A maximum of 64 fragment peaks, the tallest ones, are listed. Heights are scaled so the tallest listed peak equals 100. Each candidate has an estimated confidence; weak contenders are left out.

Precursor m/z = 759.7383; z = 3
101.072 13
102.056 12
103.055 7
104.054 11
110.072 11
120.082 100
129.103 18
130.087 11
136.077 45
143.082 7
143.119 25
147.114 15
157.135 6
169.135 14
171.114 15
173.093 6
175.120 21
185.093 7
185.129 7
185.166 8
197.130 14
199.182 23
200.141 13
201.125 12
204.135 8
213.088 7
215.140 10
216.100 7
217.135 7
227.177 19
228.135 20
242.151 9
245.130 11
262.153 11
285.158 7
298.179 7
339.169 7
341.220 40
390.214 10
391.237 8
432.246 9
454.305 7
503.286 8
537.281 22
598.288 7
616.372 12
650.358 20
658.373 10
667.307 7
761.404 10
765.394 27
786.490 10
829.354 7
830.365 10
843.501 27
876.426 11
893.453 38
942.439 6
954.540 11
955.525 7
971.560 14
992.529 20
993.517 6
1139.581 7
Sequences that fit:
- LLNLPVTANDSFVQDLFQSR (99%)
Modifications: none
Elemental formula: C102H161N27O32
Intensity explained: 50%
Backbone bonds with an ion: 10 of 19
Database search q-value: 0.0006
Taxon: Candida albicans
Measured neutral mass: 2276.193 Da
Peak identities: {"y1": 175.120, "y2": 262.153, "y3": 390.214, "y4": 537.281, "y6": 765.394, "y7": 893.453, "y8": 992.529, "b2": 227.177, "b3": 341.220, "b4": 454.305, "y7-17": 876.426, "a2": 199.182, "internal-PV-28": 169.135, "internal-TA": 173.093, "internal-PV": 197.130, "internal-LN-28": 200.141, "internal-VT": 201.125, "internal-QS": 216.100, "internal-LN": 228.135, "internal-PVT": 298.179, "internal-PVTAND": 598.288, "Imm-Q": 101.072, "Imm-F": 120.082}

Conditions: The sample was taken from Candida albicans. Recorded for this sample: material: isolated mitochondria; extract: FASP trypsin digest. The protease used was trypsin. MS2 spectra: HCD, acquired on LTQ Orbitrap Elite.